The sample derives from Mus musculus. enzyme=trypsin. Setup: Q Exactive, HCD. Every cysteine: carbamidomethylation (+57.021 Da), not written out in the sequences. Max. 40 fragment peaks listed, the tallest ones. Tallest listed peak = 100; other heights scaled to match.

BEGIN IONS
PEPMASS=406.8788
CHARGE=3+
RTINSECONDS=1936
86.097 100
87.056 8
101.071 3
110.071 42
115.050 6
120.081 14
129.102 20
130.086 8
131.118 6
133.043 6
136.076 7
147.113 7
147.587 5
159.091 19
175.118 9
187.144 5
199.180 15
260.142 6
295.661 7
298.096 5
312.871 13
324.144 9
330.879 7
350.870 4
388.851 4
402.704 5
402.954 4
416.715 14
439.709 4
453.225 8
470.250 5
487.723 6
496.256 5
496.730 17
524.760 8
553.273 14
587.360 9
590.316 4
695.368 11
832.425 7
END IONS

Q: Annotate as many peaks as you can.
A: 175.118: y(1) +R, 453.225: y(3) +FM, 695.368: y(4) +K[+114.0429], 832.425: y(5) +H, 416.715: y(5)^2, 496.730: y(6)^2 +C, 553.273: y(7)^2 +L, 199.180: a(2), 298.096: internal CH, 86.097: Imm-L/I, 110.071: Imm-H, 120.081: Imm-F, 133.043: Imm-C(cam)

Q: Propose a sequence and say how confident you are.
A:
* ILCHK[+114.0429]FMR, firm, 99%

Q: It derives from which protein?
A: Actin-related protein 2/3 complex subunit 4 (Arpc4, P59999), residues 85 to 92.